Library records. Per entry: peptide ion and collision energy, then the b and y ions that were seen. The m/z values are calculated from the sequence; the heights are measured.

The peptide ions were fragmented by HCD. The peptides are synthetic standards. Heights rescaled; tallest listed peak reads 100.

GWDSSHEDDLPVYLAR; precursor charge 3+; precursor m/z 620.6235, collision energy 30
175.119 [7] y1
244.108 [23] b2
246.156 [6] y2
261.655 [1] y4^2
359.135 [1] b3
359.240 [14] y3
359.716 [68] y6^2
515.181 [3] b9^2
522.303 [76] y4
571.723 [1] b10^2
621.372 [45] y5
664.336 [8] y11^2
670.258 [2] b6
707.852 [2] y12^2
718.425 [100] y6
751.368 [8] y13^2
799.301 [2] b7
808.881 [31] y14^2
831.509 [4] y7
914.328 [3] b8
946.536 [3] y8
1029.354 [45] b9
1061.563 [5] y9
1142.438 [37] b10
1190.605 [5] y10
1338.560 [2] b12

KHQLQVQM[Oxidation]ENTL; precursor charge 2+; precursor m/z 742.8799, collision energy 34
132.102 [13] y1
233.150 [71] y2
266.161 [80] b2
347.193 [10] y3
367.719 [8] b6^2
394.220 [66] b3
431.748 [32] b7^2
505.266 [38] b8^2
507.304 [49] b4
569.787 [35] b9^2
623.271 [8] y5
626.809 [40] b10^2
635.362 [64] b5
677.333 [18] b11^2
734.431 [100] b6
751.329 [6] y6
862.489 [61] b7
1009.525 [18] b8
1138.567 [21] b9
1252.610 [12] b10

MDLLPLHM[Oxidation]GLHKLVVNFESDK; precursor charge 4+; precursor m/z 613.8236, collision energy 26
147.113 [3] y1
247.075 [27] b2
349.172 [1] y3
360.159 [21] b3
473.243 [5] b4
478.214 [1] y4
589.824 [2] y10^2
590.638 [4] y15^3
625.283 [1] y5
658.354 [1] y11^2
660.684 [100] y17^3
698.379 [30] y18^3
736.073 [26] y19^3
739.326 [4] y6
743.407 [1] y13^2
769.394 [1] b20^3
774.416 [52] y20^3
807.947 [1] b14^2
816.924 [3] y14^2
838.394 [6] y7
885.454 [5] y15^2
937.463 [5] y8
990.522 [21] y17^2
1050.547 [4] y9

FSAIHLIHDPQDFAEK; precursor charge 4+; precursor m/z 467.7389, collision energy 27
147.113 [19] y1
235.108 [11] b2
306.145 [3] b3
347.193 [9] y3
417.703 [36] y7^2
420.556 [4] b11^3
483.909 [19] y12^3
494.261 [14] y4
517.775 [16] b9^2
521.604 [9] y13^3
543.746 [9] y9^2
545.283 [27] y14^3
566.301 [4] b10^2
574.293 [100] y15^3
600.288 [5] y10^2
609.288 [16] y5
656.830 [9] y11^2
687.844 [11] b12^2
725.360 [17] y12^2
781.902 [6] y13^2
834.399 [24] y7
949.426 [5] y8

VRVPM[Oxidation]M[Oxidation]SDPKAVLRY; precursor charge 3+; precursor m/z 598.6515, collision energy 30
182.081 [1] y1
226.653 [1] b4^2
256.177 [1] b2
300.170 [1] b5^2
338.182 [1] y2
355.245 [1] b3
373.688 [1] b6^2
375.237 [5] y6^2
423.763 [100] y7^2
451.266 [2] y3
474.717 [1] b8^2
481.277 [1] y8^2
524.793 [1] y9^2
550.335 [5] y4
587.291 [1] b10^2
621.372 [28] y5
622.810 [1] b11^2
672.344 [1] b12^2
720.355 [1] y12^2
749.467 [6] y6
769.889 [1] y13^2
833.401 [1] b7
846.520 [5] y7
948.428 [25] b8
961.547 [1] y8

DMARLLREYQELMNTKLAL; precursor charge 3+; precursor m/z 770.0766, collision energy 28
132.102 [10] y1
203.139 [11] y2
316.223 [9] y3
444.318 [5] y4
638.827 [5] b10^2
703.348 [40] b11^2
759.890 [24] b12^2
825.411 [39] b13^2
882.432 [45] b14^2
932.956 [100] b15^2
997.003 [73] b16^2
1053.545 [7] b17^2